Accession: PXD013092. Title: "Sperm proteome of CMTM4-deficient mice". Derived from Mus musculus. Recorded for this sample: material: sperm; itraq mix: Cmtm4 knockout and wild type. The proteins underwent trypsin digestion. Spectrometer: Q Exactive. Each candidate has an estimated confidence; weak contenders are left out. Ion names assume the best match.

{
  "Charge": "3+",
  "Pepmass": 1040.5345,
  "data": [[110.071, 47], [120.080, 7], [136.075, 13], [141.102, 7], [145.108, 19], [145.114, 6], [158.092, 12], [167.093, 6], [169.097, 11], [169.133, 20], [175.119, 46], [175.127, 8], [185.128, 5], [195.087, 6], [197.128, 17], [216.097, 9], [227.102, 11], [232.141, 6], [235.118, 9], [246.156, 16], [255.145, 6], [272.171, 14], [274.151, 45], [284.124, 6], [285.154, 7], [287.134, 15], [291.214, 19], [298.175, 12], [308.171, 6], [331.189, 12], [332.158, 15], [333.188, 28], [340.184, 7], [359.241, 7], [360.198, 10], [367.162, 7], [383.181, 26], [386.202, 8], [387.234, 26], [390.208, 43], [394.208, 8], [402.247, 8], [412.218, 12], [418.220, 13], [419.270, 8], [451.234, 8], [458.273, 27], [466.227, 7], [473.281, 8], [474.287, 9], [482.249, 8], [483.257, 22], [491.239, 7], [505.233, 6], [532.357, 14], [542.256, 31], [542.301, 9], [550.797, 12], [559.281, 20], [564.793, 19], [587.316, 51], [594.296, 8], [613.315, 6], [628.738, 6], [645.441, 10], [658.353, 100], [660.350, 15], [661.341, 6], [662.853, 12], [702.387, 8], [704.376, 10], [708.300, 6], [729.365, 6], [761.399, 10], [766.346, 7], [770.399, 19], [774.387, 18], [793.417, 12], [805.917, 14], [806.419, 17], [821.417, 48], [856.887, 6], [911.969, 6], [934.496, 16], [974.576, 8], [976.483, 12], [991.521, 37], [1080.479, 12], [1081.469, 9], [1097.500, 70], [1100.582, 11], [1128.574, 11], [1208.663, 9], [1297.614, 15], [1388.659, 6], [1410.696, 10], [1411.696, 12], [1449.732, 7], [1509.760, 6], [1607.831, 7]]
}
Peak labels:
y1+: 175.119
y3+: 390.208
y4+: 505.233
y6+: 766.346
y9+: 1097.500
y11+: 1297.614
y12+: 1410.696
y13+: 1509.760
b1+: 274.151
b2+: 387.234
b3+: 458.273
b4+: 587.316
b5+: 658.353
b6+: 821.417
b7+: 934.496
b8+: 991.521
b9+: 1128.574
b9++: 564.793
b10++: 613.315
b11++: 662.853
b13++: 770.399
b14++: 805.917
y1-NH3+: 158.092
y9-NH3+: 1080.479
b12-H2O++: 704.376
b13-H2O++: 761.399
a1+: 246.156
a2+: 359.241
a6+: 793.417
a9+: 1100.582
int(PA-CO): 141.102
int(GH-CO): 167.093
int(PA): 169.097
int(PV-CO): 169.133
int(IA): 185.128
int(GH): 195.087
int(PV): 197.128
int(TN): 216.097
int(HP): 235.118
int(NAV): 285.154
int(TNA): 287.134
int(PVT): 298.175
int(LGH): 308.171
int(PAY): 332.158
int(VTNA): 386.202
int(PVTN): 412.218
int(PVTNA): 483.257
int(PAYFND): 708.300
imm(H): 110.071
imm(F): 120.080
imm(Y): 136.075
tag ion: 145.108
b14++ iso1: 806.419
y12+ iso1: 1411.696
Proposed peptide: [+144.1021]-EIAEAYLGHPVTNAVITVPAYFNDSQR - high
Chemical formula: C138[13C]3H215N36[15N]O43
Error: -0.9 ppm
Cleavages seen: 20 of 26
Observed mass: 3118.582 Da
Residues the ladder does not order: T12-N13, T17-V18, P19-Y21, F22-N23, S25-Q26